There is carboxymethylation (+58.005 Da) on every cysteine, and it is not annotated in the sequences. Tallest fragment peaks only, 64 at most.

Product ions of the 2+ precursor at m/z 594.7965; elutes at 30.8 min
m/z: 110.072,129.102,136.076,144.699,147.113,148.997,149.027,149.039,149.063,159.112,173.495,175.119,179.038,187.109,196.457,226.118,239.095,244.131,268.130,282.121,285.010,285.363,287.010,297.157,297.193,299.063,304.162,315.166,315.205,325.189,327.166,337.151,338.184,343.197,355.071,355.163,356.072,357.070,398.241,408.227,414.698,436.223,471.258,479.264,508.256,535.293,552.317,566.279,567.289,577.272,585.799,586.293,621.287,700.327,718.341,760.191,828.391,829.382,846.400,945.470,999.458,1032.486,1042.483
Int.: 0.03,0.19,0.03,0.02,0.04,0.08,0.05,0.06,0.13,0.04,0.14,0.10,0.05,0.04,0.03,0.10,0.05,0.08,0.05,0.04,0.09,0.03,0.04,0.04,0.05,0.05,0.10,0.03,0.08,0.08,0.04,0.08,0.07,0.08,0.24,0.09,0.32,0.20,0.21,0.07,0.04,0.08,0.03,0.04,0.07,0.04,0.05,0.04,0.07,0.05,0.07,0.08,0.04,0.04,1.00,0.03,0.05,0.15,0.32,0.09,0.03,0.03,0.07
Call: KS[Formyl]VQPTSEER
Conf.: 0.60
Other candidates: K[Formyl]SVQPTSEER (0.15); [Formyl]-KSVQPTSEER (0.10)
The peaks do not settle the modification site.
From protein: Septin-9 (SEPTIN9, Q9UHD8)
Position in protein: 326-335
Measured neutral mass: 1187.578 Da
Annotation under the best match: 175.119 -> y1 | 226.118 -> b2-H2O | 244.131 -> b2 | 304.162 -> y2 | 315.205 -> a3 | 325.189 -> b3-H2O | 327.166 -> internal-QPT | 343.197 -> b3 | 414.698 -> y7-H2O^2+ | 471.258 -> b4 | 585.799 -> precursor-H2O^2+ | 621.287 -> y5 | 700.327 -> y6-H2O | 718.341 -> y6 | 828.391 -> y7-H2O | 846.400 -> y7 | 945.470 -> y8 | 1042.483 -> y9-H2O

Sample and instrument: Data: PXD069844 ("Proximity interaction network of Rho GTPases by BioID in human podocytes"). The sample material stems from Homo sapiens. Conditions of this sample: material: immortalized podocytes, streptavidin pulldown; treatment: BioID bait Cdc42; genotype: wild type. enzyme=trypsin. Spectra were acquired on Orbitrap Fusion.